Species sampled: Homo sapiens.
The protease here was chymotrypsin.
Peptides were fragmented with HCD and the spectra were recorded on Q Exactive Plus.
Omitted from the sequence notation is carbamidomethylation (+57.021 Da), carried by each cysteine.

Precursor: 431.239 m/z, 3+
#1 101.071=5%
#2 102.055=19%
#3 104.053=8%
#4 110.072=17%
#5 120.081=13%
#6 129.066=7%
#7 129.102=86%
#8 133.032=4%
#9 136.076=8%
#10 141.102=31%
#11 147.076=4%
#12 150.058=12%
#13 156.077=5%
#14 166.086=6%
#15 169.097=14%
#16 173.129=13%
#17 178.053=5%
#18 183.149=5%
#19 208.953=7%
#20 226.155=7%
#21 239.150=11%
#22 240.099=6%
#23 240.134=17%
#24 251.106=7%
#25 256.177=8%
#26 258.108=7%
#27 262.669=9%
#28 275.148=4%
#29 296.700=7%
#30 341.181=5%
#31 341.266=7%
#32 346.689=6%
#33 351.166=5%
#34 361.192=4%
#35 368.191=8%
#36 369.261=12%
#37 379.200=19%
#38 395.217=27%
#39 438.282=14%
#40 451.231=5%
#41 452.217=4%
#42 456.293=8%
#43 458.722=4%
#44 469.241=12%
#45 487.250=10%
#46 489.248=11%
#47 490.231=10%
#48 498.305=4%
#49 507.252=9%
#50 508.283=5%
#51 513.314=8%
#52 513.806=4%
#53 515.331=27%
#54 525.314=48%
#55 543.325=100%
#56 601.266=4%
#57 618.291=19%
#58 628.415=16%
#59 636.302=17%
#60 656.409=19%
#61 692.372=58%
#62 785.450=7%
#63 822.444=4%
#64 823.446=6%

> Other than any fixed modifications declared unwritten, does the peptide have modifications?
None.

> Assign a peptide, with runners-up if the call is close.
1. RVISSIEQKTM 0.99

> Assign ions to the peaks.
101.07	imm(Q)
102.06	imm(E)
104.05	imm(M)
120.08	b2-NH3++
150.06	y1
239.15	b2-NH3
240.10	int. EQ-H2O
251.11	y2
256.18	b2
258.11	int. EQ
341.27	a3
361.19	y3-H2O
369.26	b3
379.20	y3
438.28	b4-H2O
456.29	b4
487.25	int. EQKT
489.25	y4-H2O
490.23	y4-NH3
515.33	a5
525.31	b5-H2O
543.33	b5
618.29	y5-H2O
628.42	a6
636.30	y5
656.41	b6
785.45	b7

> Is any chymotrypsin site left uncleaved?
Count: 0.

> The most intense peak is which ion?
m/z: 543.325 | Ion: b5 | Description: the first 5 residues (RVISS), charge 1+

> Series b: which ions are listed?
b2, b3, b4, b5, b6 and b7.